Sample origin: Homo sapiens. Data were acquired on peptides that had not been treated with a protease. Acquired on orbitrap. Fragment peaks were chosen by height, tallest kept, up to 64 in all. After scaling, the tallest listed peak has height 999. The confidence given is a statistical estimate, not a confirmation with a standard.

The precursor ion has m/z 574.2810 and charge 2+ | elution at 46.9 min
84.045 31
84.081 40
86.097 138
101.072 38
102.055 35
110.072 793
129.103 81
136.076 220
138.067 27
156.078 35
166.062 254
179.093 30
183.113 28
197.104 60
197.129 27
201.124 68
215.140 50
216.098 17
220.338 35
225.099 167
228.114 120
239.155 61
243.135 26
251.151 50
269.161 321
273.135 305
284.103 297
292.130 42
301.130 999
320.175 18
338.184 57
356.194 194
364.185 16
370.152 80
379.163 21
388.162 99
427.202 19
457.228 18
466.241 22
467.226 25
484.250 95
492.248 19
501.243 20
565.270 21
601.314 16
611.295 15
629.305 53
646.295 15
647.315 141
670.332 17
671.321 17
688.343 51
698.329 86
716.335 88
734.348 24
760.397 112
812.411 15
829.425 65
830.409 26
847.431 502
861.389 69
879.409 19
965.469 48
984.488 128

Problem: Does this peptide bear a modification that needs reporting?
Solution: The answer is no.

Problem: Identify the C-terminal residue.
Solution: L/I, that is, leucine or isoleucine.

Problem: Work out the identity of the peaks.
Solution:
  84.045 Imm-Q-NH3
  86.097 Imm-L/I
  101.072 Imm-Q
  110.072 Imm-H
  136.076 Imm-Y
  183.113 int SL-H2O
  197.104 int HS-CO
  201.124 int SL
  216.098 int QS
  225.099 int HS
  251.151 y2-H2O
  269.161 y2
  273.135 a2
  292.130 int YQ
  301.130 b2
  338.184 y3-H2O
  356.194 y3
  364.185 int SLY
  370.152 b3-H2O
  379.163 int YQS
  388.162 b3
  466.241 y4-H2O
  467.226 y4-NH3
  484.250 y4
  492.248 int SLYQ
  501.243 b4
  565.270 prec-H2O++
  629.305 y5-H2O
  646.295 b5-H2O
  647.315 y5
  760.397 y6
  829.425 y7-H2O
  830.409 y7-NH3
  847.431 y7
  861.389 b7-H2O
  879.409 b7
  984.488 y8

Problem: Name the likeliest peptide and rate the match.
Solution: YHSLYQSHL - 0.99

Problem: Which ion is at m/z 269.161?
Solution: At m/z 269.161: y2, corresponding to the last 2 residues (HL), charge 1+.

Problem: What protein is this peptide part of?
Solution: Tyrosinase (TYR, P14679), residues 521 to 529.

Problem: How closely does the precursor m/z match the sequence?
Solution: Since the calculated m/z is 574.2802, the error works out to +1.4 ppm.